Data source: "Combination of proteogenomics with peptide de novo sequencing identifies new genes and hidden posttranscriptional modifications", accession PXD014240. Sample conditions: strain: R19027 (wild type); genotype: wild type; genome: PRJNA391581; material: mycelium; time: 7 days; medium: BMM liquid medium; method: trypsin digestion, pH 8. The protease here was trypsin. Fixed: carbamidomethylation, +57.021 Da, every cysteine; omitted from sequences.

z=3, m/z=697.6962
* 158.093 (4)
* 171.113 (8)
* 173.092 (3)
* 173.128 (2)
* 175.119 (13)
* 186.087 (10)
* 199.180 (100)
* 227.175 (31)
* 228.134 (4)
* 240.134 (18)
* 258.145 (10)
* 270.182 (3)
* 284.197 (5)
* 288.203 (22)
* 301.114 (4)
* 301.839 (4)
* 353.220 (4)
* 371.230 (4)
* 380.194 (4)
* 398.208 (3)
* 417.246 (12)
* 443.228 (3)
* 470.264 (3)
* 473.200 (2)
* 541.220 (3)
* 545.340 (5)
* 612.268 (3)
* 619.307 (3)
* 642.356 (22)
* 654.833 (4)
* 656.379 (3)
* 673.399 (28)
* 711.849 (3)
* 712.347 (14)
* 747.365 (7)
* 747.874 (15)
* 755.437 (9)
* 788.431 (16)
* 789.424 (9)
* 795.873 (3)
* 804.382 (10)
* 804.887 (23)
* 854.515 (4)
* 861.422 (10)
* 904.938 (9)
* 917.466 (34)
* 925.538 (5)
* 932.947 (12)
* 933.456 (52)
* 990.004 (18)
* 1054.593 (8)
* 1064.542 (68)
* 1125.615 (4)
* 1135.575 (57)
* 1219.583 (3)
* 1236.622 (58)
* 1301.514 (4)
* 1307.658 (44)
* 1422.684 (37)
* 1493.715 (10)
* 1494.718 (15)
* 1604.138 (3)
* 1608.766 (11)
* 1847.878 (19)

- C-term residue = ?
  Arginine [R].

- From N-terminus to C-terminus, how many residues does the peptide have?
  19 residues in total.

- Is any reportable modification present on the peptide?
  The answer is no.

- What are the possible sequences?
  ILGSLNADATAFEDQKELR
ID confidence: 0.99

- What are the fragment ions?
  * 175.119 = y1
* 288.203 = y2
* 417.246 = y3
* 545.340 = y4
* 673.399 = y5
* 788.431 = y6
* 917.466 = y7
* 1064.542 = y8
* 1135.575 = y9
* 1236.622 = y10
* 1307.658 = y11
* 1422.684 = y12
* 711.849 = y12++
* 1493.715 = y13
* 747.365 = y13++
* 804.382 = y14++
* 932.947 = y17++
* 227.175 = b2
* 284.197 = b3
* 371.230 = b4
* 158.093 = y1-NH3
* 656.379 = y5-NH3
* 795.873 = y14-NH3++
* 1847.878 = y17-NH3
* 353.220 = b4-H2O
* 199.180 = a2
* 171.113 = internal LG
* 173.092 = internal AT
* 186.087 = internal NA
* 228.134 = internal LN
* 240.134 = internal KE-H2O
* 258.145 = internal KE
* 301.114 = internal NAD
* 1494.718 = y13 13C

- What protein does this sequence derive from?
  Aspartate-semialdehyde dehydrogenase (SMACR_01246, A0A8S8ZET6), residues 219 to 237.

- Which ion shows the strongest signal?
  The ion observed at m/z 199.180 is a2. It represents the first 2 residues (IL), charge 1+, minus CO.

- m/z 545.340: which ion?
  The ion observed at m/z 545.340 is y4. It represents the last 4 residues (KELR), charge 1+.